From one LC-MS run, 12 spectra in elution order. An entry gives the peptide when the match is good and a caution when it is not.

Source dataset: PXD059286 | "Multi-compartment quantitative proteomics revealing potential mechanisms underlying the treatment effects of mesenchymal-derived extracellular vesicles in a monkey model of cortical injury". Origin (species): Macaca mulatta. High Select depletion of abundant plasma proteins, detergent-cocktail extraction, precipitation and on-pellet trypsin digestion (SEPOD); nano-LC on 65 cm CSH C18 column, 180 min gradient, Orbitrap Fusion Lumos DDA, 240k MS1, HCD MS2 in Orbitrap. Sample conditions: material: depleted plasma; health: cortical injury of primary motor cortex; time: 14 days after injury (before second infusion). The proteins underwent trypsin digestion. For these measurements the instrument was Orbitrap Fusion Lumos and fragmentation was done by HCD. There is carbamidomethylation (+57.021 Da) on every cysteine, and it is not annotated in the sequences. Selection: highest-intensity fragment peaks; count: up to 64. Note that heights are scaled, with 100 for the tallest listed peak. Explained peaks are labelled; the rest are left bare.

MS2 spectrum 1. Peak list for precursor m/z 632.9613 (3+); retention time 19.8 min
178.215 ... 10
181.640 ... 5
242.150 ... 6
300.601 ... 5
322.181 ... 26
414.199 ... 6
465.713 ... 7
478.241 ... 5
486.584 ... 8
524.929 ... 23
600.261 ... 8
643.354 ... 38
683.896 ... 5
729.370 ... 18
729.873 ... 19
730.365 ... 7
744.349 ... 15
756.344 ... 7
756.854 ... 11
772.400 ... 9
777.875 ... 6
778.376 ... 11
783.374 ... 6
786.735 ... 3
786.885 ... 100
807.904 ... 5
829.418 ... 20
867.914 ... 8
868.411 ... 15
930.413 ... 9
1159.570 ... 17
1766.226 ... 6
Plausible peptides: no peptide assigned

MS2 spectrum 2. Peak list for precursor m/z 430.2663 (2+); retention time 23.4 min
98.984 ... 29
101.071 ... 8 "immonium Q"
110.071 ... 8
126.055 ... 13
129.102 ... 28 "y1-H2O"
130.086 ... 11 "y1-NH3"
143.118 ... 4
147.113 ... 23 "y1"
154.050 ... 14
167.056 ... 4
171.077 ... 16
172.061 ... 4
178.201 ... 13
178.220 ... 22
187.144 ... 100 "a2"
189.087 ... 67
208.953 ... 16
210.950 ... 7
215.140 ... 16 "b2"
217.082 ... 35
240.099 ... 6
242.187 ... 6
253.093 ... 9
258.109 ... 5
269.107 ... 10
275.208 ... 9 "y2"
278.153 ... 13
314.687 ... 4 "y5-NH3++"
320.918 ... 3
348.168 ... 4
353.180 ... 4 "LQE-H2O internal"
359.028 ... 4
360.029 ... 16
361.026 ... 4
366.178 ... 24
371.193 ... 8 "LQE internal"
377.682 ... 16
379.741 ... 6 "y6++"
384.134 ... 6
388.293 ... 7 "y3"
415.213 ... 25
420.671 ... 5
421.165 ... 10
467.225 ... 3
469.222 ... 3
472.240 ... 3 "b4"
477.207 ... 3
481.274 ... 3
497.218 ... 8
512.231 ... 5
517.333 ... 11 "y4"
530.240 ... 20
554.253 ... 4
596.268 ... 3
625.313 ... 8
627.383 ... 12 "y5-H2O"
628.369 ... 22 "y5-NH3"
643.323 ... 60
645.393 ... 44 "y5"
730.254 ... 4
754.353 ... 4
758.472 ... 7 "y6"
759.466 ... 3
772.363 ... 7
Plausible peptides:
- TLQELKK (95%)
Monoisotopic mass: 858.5175 Da
Probable second peptide in the scan: SELDHMK/2 at m/z 430.20, with b2 217.082, y2 278.153, y3 415.213, y4 530.240, y5 643.323, y6 772.363

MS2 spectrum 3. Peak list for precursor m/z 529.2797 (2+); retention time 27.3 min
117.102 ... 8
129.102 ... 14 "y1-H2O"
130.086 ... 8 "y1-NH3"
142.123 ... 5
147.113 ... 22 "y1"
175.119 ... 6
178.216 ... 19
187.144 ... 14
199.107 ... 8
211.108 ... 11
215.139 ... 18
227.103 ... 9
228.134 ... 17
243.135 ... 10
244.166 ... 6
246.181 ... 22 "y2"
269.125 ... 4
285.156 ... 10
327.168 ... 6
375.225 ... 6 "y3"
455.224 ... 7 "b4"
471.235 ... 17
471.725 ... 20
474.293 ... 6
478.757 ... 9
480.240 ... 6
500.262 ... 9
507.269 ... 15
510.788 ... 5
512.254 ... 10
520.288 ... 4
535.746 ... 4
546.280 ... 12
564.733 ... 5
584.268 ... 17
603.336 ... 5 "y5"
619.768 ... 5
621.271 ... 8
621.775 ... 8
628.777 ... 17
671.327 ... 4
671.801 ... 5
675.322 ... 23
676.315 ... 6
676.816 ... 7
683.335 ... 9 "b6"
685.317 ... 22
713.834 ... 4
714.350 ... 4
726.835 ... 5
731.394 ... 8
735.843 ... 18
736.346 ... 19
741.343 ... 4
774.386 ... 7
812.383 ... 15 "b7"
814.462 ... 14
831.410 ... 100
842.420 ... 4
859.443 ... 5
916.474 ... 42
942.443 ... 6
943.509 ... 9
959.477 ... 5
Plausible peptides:
- KNDPIDEVK (50%)

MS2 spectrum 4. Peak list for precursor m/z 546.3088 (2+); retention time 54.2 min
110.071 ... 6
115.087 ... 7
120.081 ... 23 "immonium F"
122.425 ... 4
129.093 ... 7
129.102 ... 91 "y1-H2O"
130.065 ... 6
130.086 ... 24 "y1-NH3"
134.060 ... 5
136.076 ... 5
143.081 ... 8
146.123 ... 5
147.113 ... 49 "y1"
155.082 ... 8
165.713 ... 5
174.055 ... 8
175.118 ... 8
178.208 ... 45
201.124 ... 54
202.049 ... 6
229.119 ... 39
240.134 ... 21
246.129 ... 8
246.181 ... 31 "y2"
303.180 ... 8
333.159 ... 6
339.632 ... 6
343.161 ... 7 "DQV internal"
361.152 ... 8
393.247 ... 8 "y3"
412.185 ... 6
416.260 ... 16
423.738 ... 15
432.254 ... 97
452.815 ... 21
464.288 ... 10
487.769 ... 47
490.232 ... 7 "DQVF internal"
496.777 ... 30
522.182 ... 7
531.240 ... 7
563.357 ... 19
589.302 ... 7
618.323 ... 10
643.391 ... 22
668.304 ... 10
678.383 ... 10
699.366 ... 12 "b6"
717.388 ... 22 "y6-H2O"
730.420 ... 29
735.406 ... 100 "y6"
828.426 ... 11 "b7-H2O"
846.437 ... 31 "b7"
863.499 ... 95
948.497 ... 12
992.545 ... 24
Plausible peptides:
- KDIDQVFVK (65%)

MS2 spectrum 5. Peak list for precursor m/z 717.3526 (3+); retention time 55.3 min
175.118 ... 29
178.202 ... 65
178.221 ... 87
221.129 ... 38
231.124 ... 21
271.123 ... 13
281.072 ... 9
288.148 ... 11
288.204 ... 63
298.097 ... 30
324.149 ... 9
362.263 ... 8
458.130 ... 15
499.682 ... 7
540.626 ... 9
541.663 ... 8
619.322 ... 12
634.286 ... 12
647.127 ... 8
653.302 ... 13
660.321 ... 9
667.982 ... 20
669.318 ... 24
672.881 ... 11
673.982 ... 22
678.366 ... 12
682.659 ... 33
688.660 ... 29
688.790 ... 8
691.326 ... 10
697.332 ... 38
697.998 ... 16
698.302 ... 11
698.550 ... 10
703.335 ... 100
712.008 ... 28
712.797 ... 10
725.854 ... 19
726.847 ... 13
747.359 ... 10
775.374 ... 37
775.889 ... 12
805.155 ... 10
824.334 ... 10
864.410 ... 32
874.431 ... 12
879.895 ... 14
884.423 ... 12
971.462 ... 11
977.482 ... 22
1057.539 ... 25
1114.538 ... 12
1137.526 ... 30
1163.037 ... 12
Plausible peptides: no confident match

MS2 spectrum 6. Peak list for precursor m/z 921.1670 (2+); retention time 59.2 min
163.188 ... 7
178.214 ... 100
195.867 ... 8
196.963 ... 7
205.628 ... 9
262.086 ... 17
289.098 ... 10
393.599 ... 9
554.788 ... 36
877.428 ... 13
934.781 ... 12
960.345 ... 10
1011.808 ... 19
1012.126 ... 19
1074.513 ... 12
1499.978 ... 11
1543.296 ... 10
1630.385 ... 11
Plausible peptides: not identified

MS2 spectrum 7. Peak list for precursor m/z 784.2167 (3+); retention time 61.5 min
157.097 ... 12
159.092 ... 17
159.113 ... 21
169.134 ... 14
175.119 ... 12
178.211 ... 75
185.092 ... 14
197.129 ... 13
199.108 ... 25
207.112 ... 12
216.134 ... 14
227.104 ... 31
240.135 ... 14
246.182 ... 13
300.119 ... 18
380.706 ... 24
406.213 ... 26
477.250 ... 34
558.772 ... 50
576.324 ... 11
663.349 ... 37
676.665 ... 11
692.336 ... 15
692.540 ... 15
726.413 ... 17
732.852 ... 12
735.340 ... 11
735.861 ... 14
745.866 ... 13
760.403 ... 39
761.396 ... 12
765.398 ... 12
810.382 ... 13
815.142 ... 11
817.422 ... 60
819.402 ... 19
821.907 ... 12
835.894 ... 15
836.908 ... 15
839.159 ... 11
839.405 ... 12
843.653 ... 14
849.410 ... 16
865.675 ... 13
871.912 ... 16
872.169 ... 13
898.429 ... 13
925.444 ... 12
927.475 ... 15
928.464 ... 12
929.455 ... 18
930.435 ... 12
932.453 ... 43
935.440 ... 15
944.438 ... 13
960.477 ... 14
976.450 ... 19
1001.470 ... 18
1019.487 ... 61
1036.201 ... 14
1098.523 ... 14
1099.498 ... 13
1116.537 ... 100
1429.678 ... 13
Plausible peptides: none found

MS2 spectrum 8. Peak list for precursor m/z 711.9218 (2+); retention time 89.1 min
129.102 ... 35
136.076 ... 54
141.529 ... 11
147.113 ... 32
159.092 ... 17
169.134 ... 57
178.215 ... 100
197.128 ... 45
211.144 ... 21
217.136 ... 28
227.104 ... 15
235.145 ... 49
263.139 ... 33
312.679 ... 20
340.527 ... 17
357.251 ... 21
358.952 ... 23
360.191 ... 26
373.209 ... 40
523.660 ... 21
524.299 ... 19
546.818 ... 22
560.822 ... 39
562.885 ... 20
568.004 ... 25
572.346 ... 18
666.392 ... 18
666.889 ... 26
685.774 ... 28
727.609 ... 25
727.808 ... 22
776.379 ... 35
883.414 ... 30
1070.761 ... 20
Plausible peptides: not identified

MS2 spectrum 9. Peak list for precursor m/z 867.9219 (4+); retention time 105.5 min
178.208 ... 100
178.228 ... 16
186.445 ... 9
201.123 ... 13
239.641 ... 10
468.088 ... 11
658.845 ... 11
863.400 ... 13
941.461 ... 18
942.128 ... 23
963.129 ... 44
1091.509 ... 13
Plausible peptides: not identified

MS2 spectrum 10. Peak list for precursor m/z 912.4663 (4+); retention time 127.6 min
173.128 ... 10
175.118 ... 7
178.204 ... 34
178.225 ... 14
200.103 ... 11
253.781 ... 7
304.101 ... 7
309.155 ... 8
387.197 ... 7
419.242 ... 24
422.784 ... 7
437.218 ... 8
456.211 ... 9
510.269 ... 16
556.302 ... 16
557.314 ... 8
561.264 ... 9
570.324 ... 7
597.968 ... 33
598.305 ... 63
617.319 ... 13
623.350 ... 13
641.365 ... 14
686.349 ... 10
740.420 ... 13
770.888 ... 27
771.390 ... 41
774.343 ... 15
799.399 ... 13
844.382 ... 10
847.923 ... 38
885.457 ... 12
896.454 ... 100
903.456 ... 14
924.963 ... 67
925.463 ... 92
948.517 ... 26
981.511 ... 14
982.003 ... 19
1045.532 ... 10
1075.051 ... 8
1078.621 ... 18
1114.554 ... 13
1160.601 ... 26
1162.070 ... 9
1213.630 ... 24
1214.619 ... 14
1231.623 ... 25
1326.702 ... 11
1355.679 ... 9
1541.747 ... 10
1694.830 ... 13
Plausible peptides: unassigned

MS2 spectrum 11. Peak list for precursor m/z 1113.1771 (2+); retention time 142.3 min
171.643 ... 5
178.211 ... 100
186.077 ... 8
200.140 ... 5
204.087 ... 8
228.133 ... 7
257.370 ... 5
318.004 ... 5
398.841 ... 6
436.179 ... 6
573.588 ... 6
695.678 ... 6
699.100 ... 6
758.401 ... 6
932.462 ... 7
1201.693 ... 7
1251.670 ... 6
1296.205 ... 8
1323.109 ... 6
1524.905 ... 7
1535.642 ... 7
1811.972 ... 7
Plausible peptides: no peptide assigned

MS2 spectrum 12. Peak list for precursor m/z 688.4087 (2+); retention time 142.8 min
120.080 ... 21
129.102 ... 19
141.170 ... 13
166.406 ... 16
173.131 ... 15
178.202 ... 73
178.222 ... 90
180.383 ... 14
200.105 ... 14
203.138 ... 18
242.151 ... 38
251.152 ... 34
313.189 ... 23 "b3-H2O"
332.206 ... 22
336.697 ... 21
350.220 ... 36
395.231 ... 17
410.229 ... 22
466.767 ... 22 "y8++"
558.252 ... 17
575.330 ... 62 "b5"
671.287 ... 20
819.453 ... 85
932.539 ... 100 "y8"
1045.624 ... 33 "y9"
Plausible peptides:
- TTKLMLNAKSIR (70%)